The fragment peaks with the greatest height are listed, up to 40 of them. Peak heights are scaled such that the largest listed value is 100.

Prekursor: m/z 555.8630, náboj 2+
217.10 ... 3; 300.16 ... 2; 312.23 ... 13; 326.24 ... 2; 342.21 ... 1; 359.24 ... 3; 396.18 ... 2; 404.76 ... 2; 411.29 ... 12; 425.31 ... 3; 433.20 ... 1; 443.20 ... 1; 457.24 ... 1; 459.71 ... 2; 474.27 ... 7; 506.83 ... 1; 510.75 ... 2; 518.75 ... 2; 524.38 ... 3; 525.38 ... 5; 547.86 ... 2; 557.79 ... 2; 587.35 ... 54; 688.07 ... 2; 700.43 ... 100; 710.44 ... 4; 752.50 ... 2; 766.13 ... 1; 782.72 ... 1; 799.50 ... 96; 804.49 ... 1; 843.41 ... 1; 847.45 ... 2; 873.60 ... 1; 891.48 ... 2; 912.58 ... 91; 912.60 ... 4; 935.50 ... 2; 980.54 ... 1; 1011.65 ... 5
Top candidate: VVLVLIDALR
Assignment confidence: uncertain, 50%
Lower-ranked matches: VVIVLIDALR [uncertain, 50%]
Ions assigned for the leading candidate: 312.23 is b3, 326.24 is internal LVL, 342.21 is y3-17, 359.24 is y3, 411.29 is b4, 425.31 is internal VLVL, 457.24 is y4-17, 474.27 is y4, 524.38 is b5, 587.35 is y5, 700.43 is y6, 752.50 is b7, 799.50 is y7, 912.58 is y8, 1011.65 is y9

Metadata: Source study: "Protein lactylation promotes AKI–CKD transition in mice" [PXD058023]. The analysed material came from Mus musculus. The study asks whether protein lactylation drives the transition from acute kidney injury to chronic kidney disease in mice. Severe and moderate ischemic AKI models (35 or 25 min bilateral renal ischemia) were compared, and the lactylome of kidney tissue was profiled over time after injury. Recorded for this sample: material: kidney. Enzyme used for proteolysis: trypsin. Measured on timsTOF Pro. Peaks come from MaxQuant's processed lists, in which most multiply charged fragments are given as 1+.